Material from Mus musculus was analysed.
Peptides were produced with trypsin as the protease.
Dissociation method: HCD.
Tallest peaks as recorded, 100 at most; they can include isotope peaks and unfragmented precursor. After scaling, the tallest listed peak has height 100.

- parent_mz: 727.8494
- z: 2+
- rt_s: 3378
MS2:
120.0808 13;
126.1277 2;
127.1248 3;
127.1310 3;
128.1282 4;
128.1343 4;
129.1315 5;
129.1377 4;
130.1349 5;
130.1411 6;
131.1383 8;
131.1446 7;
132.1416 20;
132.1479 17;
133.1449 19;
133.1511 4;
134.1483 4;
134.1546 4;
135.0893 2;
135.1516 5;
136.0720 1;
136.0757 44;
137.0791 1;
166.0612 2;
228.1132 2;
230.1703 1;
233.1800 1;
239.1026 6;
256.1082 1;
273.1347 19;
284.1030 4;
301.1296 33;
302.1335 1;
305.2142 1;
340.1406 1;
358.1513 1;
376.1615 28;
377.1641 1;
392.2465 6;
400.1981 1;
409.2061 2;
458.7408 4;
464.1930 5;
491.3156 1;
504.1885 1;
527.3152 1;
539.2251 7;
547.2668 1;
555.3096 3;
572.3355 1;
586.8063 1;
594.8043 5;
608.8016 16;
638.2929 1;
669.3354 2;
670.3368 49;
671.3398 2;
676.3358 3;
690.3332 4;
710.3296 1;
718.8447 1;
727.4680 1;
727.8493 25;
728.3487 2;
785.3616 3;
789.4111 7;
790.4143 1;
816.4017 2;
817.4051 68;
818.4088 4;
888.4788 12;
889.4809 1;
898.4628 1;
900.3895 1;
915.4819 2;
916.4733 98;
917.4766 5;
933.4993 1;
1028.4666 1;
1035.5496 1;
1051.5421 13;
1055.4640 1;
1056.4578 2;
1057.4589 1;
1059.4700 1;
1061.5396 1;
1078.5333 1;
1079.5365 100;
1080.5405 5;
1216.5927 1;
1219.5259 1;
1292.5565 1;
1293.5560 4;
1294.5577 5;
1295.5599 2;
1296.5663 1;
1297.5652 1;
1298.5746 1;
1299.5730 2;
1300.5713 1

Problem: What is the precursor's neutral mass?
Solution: It is 1453.684 Da, since (m/z − 1.00728) × 2 gives that value.

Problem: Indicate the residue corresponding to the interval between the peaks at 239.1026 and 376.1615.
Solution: A residue mass of 137.0589, that of histidine (H), matches the observed gap of 137.0589.

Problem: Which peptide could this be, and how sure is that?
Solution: [TMTpro]-SYDFVYHYG
Est. probability: 0.99

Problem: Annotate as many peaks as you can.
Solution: 239.1026 y2, 376.1615 y3, 539.2251 y4, 638.2929 y5, 785.3616 y6, 900.3895 y7, 392.2465 b1, 555.3096 b2, 670.3368 b3, 817.4051 b4, 916.4733 b5, 1079.5365 b6, 1216.5927 b7, 608.8016 b7++, 690.3332 b8++, 358.1513 y3-H2O, 898.4628 b5-H2O, 527.3152 a2, 789.4111 a4, 888.4788 a5, 1051.5421 a6, 718.8447 prec-H2O++, 727.8493 prec++, 273.1347 internal YH-CO, 301.1296 internal YH, 400.1981 internal VYH, 464.1930 internal YHY, 547.2668 internal FVYH, 120.0808 immonium F, 136.0757 immonium Y, 305.2142 cleaved tag, 126.1277 reporter, 127.1248 reporter, 127.1310 reporter, 128.1282 reporter, 128.1343 reporter, 129.1315 reporter, 129.1377 reporter, 130.1349 reporter, 130.1411 reporter, 131.1383 reporter, 131.1446 reporter, 132.1416 reporter, 132.1479 reporter, 133.1449 reporter, 133.1511 reporter, 134.1483 reporter, 134.1546 reporter, 135.1516 reporter, 137.0791 immonium Y iso1, 302.1335 internal YH iso1, 377.1641 y3 iso1, 671.3398 b3 iso1, 728.3487 prec++ iso1, 790.4143 a4 iso1, 818.4088 b4 iso1, 889.4809 a5 iso1, 917.4766 b5 iso1, 1080.5405 b6 iso1

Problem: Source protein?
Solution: Engulfment and cell motility protein 2 (Elmo2, Q8BHL5), residues 724 to 732.

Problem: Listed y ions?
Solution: y2, y3, y4, y5, y6 and y7.

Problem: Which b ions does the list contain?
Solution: b1, b2, b3, b4, b5, b6, b7 and b8.

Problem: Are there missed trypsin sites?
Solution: No missed sites.